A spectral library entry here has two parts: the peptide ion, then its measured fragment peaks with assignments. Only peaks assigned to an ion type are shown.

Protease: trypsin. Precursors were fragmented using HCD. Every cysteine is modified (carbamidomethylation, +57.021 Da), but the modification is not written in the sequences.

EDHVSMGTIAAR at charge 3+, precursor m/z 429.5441
- (317.193,100) y3
- (175.119,31) y1
- (550.225,27) b5-H2O
- (382.136,25) b3
- (364.124,18) b3-H2O
- (588.346,17) y6
- (246.156,17) y2
- (570.336,14) y6-H2O
- (568.237,13) b5
- (463.192,11) b4-H2O
- (481.204,11) b4
- (158.092,10) y1-NH3
- (756.294,9) b7
- (839.337,7) b8-H2O
- (531.326,7) y5
- (229.131,7) y2-NH3
- (300.167,6) y3-NH3
- (738.283,6) b7-H2O
- (681.268,5) b6-H2O
- (453.209,5) a4
- (857.350,4) b8
- (285.671,4) y6-H2O 2+
- (237.135,4) int(HV)
- (143.081,4) int(AA)
Confidence in the match: 99%